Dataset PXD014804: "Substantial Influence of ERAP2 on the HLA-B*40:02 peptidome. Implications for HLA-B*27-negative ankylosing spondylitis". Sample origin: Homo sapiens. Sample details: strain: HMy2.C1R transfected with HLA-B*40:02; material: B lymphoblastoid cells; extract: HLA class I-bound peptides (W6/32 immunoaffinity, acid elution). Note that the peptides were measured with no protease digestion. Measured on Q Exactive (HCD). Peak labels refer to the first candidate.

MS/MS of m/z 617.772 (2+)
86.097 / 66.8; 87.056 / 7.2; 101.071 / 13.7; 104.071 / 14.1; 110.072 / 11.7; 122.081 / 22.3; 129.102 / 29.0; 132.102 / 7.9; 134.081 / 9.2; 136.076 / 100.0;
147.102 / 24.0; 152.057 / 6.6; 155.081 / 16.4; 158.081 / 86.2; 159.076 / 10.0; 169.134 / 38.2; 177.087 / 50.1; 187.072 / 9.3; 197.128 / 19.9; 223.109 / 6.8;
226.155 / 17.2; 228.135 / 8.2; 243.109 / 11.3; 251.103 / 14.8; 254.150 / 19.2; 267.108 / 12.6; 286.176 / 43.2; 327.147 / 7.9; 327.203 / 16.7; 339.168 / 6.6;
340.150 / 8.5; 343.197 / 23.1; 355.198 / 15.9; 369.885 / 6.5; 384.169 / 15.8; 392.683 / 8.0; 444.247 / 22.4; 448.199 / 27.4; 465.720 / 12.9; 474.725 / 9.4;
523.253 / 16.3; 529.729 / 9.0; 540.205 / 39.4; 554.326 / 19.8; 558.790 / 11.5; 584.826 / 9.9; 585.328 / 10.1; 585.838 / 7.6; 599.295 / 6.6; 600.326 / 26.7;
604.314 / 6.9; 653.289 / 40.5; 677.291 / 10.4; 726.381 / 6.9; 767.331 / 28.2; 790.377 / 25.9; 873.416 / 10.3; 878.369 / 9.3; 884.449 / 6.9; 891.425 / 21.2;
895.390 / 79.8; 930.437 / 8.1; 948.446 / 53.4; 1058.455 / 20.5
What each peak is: 177.087: y2; 340.150: y3; 267.108: b2; 540.205: b5; 653.289: b6; 327.147: b6^2; 767.331: b7; 384.169: b7^2; 895.390: b8; 448.199: b8^2; 1058.455: b9; 529.729: b9^2; 159.076: y2-18; 878.369: b8-17; 187.072: int GE; 223.109: int YS-28; 228.135: int LN; 243.109: int NQ; 251.103: int YS; 86.097: imm. L/I; 87.056: imm. N; 101.071: imm. Q; 110.072: imm. H; 136.076: imm. Y
Assignment: HESGELNQYSA (confident, 99%)
Molecular formula: C51H75N15O21 | Theoretical neutral mass: 1233.5262 Da | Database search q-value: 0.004